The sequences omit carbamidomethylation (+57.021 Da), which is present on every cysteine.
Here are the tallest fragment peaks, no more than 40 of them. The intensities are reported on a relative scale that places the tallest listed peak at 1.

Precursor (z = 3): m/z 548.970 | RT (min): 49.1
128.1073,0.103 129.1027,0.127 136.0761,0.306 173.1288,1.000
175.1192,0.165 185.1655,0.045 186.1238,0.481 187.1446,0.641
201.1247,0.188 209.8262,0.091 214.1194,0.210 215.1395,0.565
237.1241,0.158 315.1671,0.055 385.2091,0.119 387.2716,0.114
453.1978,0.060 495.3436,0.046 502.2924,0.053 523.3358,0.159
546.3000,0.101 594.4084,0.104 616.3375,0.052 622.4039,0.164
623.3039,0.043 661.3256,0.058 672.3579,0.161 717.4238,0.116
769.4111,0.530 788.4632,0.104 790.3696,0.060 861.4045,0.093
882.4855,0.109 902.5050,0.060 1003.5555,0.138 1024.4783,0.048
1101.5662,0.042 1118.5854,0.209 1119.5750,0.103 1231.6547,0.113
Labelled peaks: 173.13 is a2, 1118.59 is y10, 201.12 is b2, 175.12 is y1, 1003.56 is y9, 717.42 is y6, 387.27 is y3, 1231.65 is y11, 788.46 is y7, 902.51 is y8, 315.17 is b3, 616.34 is y11^2+, 1101.57 is y10-NH3
What it could be:
#1 TVNVIDTNASKDIVR (0.99)
Elemental formula: C69H121N21O25
Calculated monoisotopic mass: 1643.8842 Da
Share of listed intensity explained: 33%
Cleavages seen: 10 of 14
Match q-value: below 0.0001
Taxon: Toxoplasma gondii
Order not fixed by the main ion series: T1-V2, S10-D12, I13-V14

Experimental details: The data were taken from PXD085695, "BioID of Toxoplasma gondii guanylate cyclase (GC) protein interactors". The sample was prepared from Toxoplasma gondii RH. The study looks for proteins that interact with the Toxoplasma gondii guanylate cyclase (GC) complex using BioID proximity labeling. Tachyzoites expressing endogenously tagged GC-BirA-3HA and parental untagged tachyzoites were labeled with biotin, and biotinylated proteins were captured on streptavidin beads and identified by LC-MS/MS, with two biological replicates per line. Tachyzoites grown in HFF with 160 µM biotin for 18 h, lysed in RIPA; streptavidin magnetic bead capture, stringent washes, on-bead trypsin digestion; nanoLC-MS/MS on CSH C18 (2 h gradient), Q Exactive HF. Proteolytic enzyme: trypsin.